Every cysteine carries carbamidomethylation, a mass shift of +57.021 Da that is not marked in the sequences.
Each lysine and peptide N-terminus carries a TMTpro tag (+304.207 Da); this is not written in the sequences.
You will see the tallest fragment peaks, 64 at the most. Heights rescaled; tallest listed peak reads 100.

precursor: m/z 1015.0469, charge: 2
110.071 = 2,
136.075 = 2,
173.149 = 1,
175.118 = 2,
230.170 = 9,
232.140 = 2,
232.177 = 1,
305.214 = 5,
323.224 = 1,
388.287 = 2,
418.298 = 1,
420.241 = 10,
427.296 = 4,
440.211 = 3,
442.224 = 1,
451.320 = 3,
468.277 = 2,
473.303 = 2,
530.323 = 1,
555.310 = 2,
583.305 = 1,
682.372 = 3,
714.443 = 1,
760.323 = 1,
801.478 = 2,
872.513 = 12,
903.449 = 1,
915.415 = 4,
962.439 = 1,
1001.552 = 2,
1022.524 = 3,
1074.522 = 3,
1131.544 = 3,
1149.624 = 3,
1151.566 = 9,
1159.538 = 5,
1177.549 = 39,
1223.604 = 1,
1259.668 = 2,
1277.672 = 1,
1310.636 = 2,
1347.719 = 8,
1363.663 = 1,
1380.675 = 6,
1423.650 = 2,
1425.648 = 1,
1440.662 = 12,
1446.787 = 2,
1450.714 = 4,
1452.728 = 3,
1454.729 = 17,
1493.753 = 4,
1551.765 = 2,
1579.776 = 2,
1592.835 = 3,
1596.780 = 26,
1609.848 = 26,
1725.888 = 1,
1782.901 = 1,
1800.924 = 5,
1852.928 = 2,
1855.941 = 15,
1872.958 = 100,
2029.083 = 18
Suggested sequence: no confident match
Neutral mass: 2028.079 Da

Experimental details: The specimen is from Mus musculus. Experimental condition: material: chondrocytes; extract: total protein (unenriched); fraction: 05. The digestion used trypsin. MS used: Orbitrap Fusion Lumos.